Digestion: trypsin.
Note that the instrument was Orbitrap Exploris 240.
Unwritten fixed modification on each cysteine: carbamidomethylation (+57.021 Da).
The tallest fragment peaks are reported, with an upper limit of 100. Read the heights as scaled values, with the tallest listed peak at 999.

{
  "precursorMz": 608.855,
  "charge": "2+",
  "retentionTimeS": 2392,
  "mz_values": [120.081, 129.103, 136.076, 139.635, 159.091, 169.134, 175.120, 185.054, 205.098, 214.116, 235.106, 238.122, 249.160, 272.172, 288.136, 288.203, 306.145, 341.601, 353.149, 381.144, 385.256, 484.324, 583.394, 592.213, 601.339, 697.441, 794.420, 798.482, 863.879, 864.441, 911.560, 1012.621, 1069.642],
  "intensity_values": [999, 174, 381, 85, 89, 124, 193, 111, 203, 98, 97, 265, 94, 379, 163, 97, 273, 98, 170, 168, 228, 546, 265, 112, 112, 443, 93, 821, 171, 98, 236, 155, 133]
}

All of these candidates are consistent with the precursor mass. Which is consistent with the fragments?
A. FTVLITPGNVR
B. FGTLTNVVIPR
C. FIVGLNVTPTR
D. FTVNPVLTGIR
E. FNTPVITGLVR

Final answer: B, FGTLTNVVIPR.

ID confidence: confident
Interpreted peaks: 120.081 -> imm(F); 175.120 -> y1; 205.098 -> b2; 272.172 -> y2; 288.136 -> b3-H2O; 306.145 -> b3; 385.256 -> y3; 484.324 -> y4; 583.394 -> y5; 697.441 -> y6; 798.482 -> y7; 911.560 -> y8; 1012.621 -> y9; 1069.642 -> y10